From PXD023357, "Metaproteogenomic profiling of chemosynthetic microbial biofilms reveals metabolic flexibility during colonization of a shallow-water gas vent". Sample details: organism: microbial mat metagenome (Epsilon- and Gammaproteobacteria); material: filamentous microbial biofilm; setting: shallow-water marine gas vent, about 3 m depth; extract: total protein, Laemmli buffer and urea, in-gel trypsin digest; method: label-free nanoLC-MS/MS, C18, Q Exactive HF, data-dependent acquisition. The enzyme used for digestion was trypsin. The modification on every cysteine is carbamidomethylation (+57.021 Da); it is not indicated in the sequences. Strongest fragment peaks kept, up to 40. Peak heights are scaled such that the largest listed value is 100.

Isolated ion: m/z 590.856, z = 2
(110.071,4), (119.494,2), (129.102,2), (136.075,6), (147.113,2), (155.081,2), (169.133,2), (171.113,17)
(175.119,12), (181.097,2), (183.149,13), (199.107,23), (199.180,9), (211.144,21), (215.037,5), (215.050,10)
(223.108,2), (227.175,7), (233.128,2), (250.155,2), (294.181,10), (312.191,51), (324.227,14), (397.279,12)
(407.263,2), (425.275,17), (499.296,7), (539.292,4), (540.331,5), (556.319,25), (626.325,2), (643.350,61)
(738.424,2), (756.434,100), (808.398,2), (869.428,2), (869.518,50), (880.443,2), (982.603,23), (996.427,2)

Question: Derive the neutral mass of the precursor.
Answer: 1179.697 Da; that is (m/z − 1.00728) times 2.

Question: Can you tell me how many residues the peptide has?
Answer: 11 residues long.

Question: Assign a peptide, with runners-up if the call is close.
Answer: {"TPLIISGPVQR": "99%"}

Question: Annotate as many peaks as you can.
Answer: 155.081 (internal-GP); 171.113 (a2); 175.119 (y1); 181.097 (b2-H2O); 183.149 (internal-PL-CO); 199.107 (b2); 199.180 (internal-LI-CO); 211.144 (internal-PL); 227.175 (internal-LI); 294.181 (b3-H2O); 312.191 (b3); 324.227 (internal-PLI); 397.279 (a4); 407.263 (b4-H2O); 425.275 (b4); 499.296 (y4); 539.292 (y5-NH3); 540.331 (y10++); 556.319 (y5); 626.325 (y6-NH3); 643.350 (y6); 738.424 (y7-H2O); 756.434 (y7); 869.518 (y8); 982.603 (y9)

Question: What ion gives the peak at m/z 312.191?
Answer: The m/z 312.191 peak is b3, meaning the first 3 residues (TPL), charge 1+.